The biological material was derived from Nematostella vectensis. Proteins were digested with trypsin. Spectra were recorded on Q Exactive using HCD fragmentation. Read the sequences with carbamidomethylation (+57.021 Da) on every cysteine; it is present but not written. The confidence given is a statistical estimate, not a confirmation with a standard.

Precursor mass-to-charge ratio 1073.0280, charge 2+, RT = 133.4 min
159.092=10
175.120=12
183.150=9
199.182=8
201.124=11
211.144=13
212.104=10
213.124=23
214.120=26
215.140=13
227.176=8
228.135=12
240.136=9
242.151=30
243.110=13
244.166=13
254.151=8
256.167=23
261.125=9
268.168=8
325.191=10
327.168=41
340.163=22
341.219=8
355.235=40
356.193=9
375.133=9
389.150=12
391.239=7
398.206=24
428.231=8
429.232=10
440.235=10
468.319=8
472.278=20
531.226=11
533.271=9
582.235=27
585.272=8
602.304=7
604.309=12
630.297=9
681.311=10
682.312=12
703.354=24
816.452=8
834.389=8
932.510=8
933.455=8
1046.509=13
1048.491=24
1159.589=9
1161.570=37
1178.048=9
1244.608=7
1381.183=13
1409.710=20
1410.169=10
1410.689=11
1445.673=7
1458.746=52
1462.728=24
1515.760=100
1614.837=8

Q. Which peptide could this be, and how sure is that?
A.
1) AALCDVGPTVLDVMGLECPK 99%

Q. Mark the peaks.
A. 244.166 = y2; 703.354 = y6; 834.389 = y7; 933.455 = y8; 1048.491 = y9; 1161.570 = y10; 1458.746 = y13; 1515.760 = y14; 1614.837 = y15; 256.167 = b3; 531.226 = b5; 630.297 = b6; 602.304 = a6; 254.151 = int. VGP; 375.133 = int. CDV; 389.150 = int. LCD

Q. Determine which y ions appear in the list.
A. y2, y6, y7, y8, y9, y10, y13, y14 and y15.